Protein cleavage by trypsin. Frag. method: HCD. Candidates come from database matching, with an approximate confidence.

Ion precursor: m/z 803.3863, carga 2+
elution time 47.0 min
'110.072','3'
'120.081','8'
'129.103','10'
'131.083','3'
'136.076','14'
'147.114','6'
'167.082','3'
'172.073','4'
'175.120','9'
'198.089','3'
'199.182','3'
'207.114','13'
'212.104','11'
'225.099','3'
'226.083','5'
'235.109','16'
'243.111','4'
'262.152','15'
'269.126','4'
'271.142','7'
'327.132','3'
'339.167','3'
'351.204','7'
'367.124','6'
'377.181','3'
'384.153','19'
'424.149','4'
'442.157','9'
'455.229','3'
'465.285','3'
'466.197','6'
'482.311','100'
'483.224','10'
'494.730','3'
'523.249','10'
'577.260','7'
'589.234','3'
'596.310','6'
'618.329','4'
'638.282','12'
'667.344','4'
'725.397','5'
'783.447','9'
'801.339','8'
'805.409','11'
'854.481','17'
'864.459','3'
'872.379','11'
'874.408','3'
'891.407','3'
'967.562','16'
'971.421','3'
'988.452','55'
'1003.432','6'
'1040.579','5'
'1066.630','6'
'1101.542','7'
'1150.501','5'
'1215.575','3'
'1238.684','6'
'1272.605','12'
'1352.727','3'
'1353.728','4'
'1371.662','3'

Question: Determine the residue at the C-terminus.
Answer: Arginine, symbol R.

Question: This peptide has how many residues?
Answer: Length: 14 residues.

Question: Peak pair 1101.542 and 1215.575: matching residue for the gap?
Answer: The separation is 114.033, consistent with asparagine (N) at residue mass 114.043.

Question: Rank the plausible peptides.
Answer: AYVGNLPWQAEDSR - firm

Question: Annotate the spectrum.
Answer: 988.452: y8+, 235.109: b2+, 262.152: y2+, 136.076: Y immonium, 207.114: a2+, 1272.605: y11+, 175.120: y1+, 1101.542: y9+, 577.260: y5+, 271.142: internal-VGN, 618.329: b6+, 891.407: y7+, 377.181: y3+, 1371.662: y12+, 1215.575: y10+, 494.730: y8++, 971.421: y8-NH3+

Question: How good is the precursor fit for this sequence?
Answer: The computed m/z is 803.3864; the error is therefore -0.2 ppm.

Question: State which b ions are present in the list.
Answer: b2 and b6.